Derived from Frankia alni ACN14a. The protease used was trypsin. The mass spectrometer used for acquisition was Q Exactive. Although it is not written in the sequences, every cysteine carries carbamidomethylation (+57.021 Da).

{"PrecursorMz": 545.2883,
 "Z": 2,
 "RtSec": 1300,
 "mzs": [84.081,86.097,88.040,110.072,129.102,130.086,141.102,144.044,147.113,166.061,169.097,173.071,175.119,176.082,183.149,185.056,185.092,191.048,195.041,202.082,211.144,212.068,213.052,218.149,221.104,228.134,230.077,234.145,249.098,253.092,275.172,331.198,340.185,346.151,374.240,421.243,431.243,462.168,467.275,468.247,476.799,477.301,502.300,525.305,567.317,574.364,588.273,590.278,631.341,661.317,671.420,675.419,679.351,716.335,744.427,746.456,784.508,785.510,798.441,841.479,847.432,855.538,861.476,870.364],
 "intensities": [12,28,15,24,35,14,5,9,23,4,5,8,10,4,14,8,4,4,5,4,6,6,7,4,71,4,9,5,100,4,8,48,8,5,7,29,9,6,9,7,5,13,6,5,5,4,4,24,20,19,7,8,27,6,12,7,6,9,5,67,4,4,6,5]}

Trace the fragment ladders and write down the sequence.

Precursor (2+) at m/z 545.2883: neutral mass 1088.562 Da.

y ladder (C-terminus first), start = water + proton (19.018):
y1 147.113: +128.095 = K
y2 218.149: +71.036 = A
y3 275.172: +57.023 = G
y4 374.240: +99.068 = V
y5 502.300: +128.060 = Q
y6 631.341: +129.041 = E
y7 744.427: +113.086 = L/I
y8 841.479: +97.052 = P
Beyond the last y ion, up to the whole peptide (MH+): 248.09 = a gap that could be M(+15.99) + T

b series, read from the N-terminus, starting from a proton (1.007):
b2 249.098: +248.091 = a gap that could be M(+15.99) + T
b3 346.151: +97.053 = P
b5 588.273: +242.122 = a gap that could be E + L/I, or K + N
b6 716.335: +128.062 = Q

Combined: {248.091}PLEQVGAK. These steps give only the mass of each gap. Mass does not tell L from I, so L stands for either.

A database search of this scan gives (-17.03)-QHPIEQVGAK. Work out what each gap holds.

(-17.03)-QH accounts for the 248.091 gap (calc. 248.091).
Total: 1088.561 Da calculated, 1088.562 Da from the precursor.

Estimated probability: 0.99
Ions assigned: 147.11 y(1)+, 218.15 y(2)+, 275.17 y(3)+, 374.24 y(4)+, 502.30 y(5)+, 631.34 y(6)+, 744.43 y(7)+, 841.48 y(8)+, 421.24 y(8)++, 249.10 b(2)+, 346.15 b(3)+, 588.27 b(5)+, 716.34 b(6)+, 129.10 y(1)-H2O+, 130.09 y(1)-NH3+, 221.10 a(2)+, 183.15 internal PI-CO, 211.14 internal PI, 228.13 internal QV, 340.19 internal PIE, 468.25 internal PIEQ, 567.32 internal PIEQV, 84.08 immonium K-NH3, 86.10 immonium L/I, 110.07 immonium H
Another precursor seems to contribute: RPVGGPDPALARPVTK/3 at m/z 544.32, with 467.28 b(5)+, 671.42 y(6)+, 679.35 b(7)+, 784.51 y(7)+, 855.54 y(8)+